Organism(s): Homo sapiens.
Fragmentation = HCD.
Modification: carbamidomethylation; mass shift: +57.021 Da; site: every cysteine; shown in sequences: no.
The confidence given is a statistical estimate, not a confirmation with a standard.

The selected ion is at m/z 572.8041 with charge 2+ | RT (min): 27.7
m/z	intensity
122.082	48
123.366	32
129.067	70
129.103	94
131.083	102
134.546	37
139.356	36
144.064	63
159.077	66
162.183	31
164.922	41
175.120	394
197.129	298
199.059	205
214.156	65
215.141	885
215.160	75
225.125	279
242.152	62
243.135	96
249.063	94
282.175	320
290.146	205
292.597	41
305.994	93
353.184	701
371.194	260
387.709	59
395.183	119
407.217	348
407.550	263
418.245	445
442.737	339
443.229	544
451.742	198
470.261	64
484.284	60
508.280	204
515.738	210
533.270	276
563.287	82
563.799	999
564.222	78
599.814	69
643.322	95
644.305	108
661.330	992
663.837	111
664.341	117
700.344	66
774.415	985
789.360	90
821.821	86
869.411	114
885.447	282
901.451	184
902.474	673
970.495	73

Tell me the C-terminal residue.
Arginine, written R.

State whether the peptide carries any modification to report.
Nope.

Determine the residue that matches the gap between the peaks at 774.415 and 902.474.
Here the gap is 128.059, a match for glutamine (Q) with its residue mass of 128.059.

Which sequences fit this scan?
EIQIQDKDR
Chance of being right: 0.99

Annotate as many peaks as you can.
175.120,y1
214.156,internal-IQ-CO
215.141,a2
225.125,b2-H2O
242.152,internal-IQ
243.135,b2
290.146,y2
353.184,b3-H2O
371.194,b3
387.709,y6++
418.245,y3
442.737,y7-H2O++
443.229,y7-NH3++
451.742,y7++
484.284,b4
508.280,y8++
533.270,y4
563.799,precursor-H2O++
643.322,y5-H2O
644.305,y5-NH3
661.330,y5
774.415,y6
885.447,y7-NH3
902.474,y7
970.495,b8

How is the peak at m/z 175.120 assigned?
Assignment for m/z 175.120: y1, i.e. the last residue (R), charge 1+.

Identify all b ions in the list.
b2, b3, b4 and b8.

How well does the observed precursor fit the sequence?
Calculated m/z 572.8015 implies an error of +4.6 ppm.

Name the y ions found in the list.
y1, y2, y3, y4, y5, y6, y7 and y8.